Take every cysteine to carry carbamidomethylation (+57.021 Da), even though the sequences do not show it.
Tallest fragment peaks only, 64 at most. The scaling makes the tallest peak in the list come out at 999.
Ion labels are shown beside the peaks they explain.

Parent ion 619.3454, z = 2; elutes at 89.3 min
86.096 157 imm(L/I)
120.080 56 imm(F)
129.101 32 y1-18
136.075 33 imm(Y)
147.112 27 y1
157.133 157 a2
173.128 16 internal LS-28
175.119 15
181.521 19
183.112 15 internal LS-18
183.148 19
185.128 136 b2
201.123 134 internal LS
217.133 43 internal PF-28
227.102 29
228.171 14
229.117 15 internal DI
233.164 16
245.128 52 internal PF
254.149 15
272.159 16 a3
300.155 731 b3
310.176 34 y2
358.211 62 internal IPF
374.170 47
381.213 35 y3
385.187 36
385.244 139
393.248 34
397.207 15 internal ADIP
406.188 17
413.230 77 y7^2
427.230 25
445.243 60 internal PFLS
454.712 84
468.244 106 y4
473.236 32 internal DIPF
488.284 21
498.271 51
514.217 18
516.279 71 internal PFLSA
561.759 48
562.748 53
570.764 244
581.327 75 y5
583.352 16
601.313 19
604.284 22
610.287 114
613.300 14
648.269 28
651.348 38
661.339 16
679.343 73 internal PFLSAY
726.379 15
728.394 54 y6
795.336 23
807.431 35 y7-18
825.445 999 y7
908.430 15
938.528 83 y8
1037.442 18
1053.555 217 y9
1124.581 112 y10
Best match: IADIPFLSAYK (secure)
Modified residues: none; Elemental formula: C60H92N12O16; Monoisotopic mass: 1236.6754 Da; Precursor error: +0.7 ppm; Share of listed intensity explained: 75%; Neutral mass: 1236.676 Da

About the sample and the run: Organism of origin: Lathyrus oleraceus. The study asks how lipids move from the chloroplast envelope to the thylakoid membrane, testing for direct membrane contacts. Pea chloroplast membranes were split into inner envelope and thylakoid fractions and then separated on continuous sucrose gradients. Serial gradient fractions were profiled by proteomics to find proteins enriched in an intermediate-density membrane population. Pea chloroplasts were lysed, and membranes were separated on discontinuous then continuous sucrose gradients. Fractions were TCA-precipitated, gel-loaded and digested in-gel with trypsin. Peptides were run by nano-LC-MS/MS on a CSH C18 column with an Orbitrap Eclipse and searched with Mascot. Sample details: material: chloroplast membrane fraction; extract: sucrose gradient membrane fraction, in-gel tryptic digest. Proteins were subjected to digestion with trypsin. Note that the instrument was Orbitrap Eclipse.